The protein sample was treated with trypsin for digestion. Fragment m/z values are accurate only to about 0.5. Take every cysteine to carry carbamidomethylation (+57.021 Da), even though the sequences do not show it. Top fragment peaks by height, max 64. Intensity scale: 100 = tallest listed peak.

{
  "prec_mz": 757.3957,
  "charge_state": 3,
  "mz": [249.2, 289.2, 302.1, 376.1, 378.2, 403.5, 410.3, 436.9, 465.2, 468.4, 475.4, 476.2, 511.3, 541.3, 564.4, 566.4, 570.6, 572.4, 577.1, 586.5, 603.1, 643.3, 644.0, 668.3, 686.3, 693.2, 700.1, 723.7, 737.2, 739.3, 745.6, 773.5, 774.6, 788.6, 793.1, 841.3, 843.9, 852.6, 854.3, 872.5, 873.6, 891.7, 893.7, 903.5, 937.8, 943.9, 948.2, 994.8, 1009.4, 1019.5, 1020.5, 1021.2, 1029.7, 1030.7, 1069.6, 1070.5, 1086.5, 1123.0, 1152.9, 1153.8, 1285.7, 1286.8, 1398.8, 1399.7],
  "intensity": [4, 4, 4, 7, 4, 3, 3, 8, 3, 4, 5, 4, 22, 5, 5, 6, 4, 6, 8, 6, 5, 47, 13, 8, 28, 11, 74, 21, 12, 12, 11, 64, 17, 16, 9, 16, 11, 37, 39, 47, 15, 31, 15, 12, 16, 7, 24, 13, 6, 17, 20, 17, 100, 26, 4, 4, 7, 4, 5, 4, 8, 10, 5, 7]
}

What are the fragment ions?
mz,ion
686.3,y7
773.5,y8
872.5,y9
436.9,y9²⁺
737.2,y14²⁺
891.7,y17²⁺
948.2,y18²⁺
1029.7,y19²⁺
1086.5,y20²⁺
376.1,b3
1285.7,b11
643.3,b11²⁺
1398.8,b12
700.1,b12²⁺
793.1,b14²⁺
893.7,b16²⁺
994.8,b18²⁺
468.4,y5-NH3
668.3,y7-H2O
841.3,y16²⁺ or b15-H2O²⁺
1021.2,b19-H2O²⁺ or y19-NH3²⁺
774.6,y8 13C
873.6,y9 13C

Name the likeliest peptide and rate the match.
{"VLYITAHPFNELVSNSMAAGK(+8.01)": 0.99}

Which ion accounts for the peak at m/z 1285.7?
Assignment for m/z 1285.7: b11, i.e. the first 11 residues (VLYITAHPFNE), charge 1+.

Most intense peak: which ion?
m/z 1029.7 is labelled y19²⁺, which refers to the last 19 residues (YITAHPFNELVSNSMAAGK), charge 2+.